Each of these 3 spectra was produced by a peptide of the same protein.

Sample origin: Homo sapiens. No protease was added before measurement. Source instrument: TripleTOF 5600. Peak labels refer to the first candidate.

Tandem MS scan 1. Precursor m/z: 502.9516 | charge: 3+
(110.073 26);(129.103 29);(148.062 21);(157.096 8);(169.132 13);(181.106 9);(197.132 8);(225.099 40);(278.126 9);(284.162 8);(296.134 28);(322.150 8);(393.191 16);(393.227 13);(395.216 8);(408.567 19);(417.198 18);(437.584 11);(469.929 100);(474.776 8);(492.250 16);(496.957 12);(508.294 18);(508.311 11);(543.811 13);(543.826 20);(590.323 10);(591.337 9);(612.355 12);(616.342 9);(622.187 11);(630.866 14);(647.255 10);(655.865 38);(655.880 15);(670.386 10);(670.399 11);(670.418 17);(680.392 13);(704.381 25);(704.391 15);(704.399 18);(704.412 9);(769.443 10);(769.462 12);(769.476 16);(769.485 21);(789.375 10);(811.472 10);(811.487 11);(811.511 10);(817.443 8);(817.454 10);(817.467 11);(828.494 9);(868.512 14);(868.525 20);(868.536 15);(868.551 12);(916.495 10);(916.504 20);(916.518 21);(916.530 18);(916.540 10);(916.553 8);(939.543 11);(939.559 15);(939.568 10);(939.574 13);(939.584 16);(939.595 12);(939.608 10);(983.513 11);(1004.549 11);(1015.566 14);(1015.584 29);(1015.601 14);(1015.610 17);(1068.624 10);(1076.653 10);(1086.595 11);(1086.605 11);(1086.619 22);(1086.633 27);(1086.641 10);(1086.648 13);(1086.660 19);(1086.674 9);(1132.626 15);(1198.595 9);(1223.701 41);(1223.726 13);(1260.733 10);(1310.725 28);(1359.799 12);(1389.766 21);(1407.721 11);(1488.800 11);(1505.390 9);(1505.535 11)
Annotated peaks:
148.062: y1
590.323: y6
817.454: y8
916.518: y9
1015.584: y10
508.294: y10++
1086.633: y11
543.811: y11++
1223.701: y12
612.355: y12++
408.567: y12+++
1310.725: y13
655.865: y13++
437.584: y13+++
1407.721: y14
704.391: y14++
469.929: y14+++
197.132: b2
284.162: b3
492.250: b5
591.337: b6
616.342: b13++
1359.799: b14
680.392: b14++
1068.624: y11-H2O
1389.766: y14-H2O
169.132: a2
496.957: precursor-H2O+++
278.126: internal SHA-H2O
296.134: internal SHA
322.150: internal PSH
393.191: internal PSHA
110.073: imm(H)
Potential peptides:
1. VPSHAVVARTVGGKE: 0.99

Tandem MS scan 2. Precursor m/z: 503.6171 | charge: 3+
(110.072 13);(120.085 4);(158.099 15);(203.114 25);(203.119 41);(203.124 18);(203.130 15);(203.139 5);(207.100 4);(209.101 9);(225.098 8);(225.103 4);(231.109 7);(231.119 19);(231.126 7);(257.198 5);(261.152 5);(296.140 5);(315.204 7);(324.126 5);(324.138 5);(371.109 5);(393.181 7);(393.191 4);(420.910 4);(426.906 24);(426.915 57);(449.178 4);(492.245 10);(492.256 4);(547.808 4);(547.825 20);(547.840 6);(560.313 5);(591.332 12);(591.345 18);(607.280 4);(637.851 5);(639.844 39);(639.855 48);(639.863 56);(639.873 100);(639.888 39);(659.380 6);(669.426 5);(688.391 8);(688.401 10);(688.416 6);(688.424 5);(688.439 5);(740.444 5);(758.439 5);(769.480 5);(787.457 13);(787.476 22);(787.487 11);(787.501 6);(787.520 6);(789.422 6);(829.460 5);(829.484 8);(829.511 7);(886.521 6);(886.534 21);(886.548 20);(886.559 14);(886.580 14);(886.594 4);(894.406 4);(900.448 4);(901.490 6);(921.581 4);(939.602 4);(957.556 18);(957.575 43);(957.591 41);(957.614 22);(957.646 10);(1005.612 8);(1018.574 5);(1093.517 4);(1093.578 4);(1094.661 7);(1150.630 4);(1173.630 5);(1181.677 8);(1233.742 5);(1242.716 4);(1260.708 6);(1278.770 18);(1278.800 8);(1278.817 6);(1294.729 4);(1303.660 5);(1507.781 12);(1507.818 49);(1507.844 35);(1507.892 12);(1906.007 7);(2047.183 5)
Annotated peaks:
261.152: y3
688.416: y7
787.476: y8
886.548: y9
957.591: y10
1094.661: y11
547.825: y11++
1181.677: y12
591.345: y12++
1278.770: y13
639.863: y13++
426.915: y13+++
231.119: b2
769.480: y8-H2O
939.602: y10-H2O
1260.708: y13-H2O
203.119: a2
296.140: internal SHA
393.191: internal PSHA
492.256: internal PSHAV
591.332: internal PSHAVV
110.072: imm(H)
Potential peptides:
1. MVPSHAVVARTVGGK: 0.99

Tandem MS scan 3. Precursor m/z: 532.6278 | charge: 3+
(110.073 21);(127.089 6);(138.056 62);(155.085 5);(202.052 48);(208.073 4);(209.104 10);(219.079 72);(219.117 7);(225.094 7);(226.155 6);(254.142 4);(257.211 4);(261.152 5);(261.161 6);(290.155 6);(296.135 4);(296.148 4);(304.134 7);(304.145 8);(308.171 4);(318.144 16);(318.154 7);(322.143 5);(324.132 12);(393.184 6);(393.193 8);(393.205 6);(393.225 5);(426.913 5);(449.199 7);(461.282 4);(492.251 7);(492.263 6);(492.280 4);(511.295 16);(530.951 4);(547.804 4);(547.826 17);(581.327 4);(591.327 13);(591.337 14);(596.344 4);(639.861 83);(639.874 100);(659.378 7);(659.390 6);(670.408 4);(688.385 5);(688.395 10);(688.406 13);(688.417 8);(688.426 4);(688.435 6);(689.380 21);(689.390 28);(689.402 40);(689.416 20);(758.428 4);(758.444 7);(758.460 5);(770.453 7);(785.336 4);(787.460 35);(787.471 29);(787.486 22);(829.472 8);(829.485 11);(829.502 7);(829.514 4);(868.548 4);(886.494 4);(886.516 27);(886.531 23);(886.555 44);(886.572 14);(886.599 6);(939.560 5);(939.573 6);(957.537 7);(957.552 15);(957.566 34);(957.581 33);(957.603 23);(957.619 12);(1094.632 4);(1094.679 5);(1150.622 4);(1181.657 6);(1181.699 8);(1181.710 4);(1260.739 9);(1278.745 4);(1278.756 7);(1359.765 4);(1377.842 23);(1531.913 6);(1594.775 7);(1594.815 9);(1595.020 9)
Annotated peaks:
261.152: y3
461.282: y5
688.406: y7
787.471: y8
886.555: y9
957.581: y10
1094.632: y11
547.826: y11++
1181.657: y12
591.337: y12++
1278.745: y13
639.861: y13++
426.913: y13+++
689.402: y14++
219.079: b2
318.144: b3
670.408: y7-H2O
770.453: y8-NH3
868.548: y9-H2O
939.573: y10-H2O
1260.739: y13-H2O
1359.765: y14-H2O
659.378: b13-H2O++
290.155: a3
511.295: precursor-CH4SO+++
296.135: internal SHA
308.171: internal HAV
393.184: internal PSHA
492.251: internal PSHAV
591.327: internal PSHAVV
110.073: imm(H)
Potential peptides:
1. AM(+15.99)VPSHAVVARTVGGK: 0.99

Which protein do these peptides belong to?
Serotransferrin (TF, Q29443, Bos taurus).

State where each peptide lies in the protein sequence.
AMVPSHAVVARTVGGK (267-282), MVPSHAVVARTVGGK (268-282), VPSHAVVARTVGGKE (269-283).

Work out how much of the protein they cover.
2% of the protein: 17 of 704 residues.